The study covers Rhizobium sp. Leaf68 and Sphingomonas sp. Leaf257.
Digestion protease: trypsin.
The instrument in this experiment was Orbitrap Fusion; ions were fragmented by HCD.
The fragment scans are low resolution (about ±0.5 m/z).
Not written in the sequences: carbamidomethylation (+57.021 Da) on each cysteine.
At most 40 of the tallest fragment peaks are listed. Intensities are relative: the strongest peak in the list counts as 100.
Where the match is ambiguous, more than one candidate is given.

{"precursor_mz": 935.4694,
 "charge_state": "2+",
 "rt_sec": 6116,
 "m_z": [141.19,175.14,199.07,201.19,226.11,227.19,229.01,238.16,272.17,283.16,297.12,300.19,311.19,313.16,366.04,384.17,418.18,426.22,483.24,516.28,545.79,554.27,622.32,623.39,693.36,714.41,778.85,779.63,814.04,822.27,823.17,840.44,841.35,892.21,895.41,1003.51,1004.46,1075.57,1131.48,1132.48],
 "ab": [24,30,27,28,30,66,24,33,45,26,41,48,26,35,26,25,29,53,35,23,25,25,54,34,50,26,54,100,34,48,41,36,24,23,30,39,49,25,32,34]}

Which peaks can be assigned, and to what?
175.14 -> y1 +R; 418.18 -> y3 +GW; 622.32 -> y5 +GF; 693.36 -> y6 +A; 840.44 -> y7 +F; 1003.51 -> y8 +Y; 1131.48 -> y10 +GA; 778.85 -> y15^2+; 227.19 -> b2 +LL; 199.07 -> a2; 841.35 -> y7 isotope

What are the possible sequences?
1. LLSPAGAEGAYFAGFGWR (very high, 99%)

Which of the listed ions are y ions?
y1, y3, y5, y6, y7, y8, y10 and y15.

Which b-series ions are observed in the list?
b2.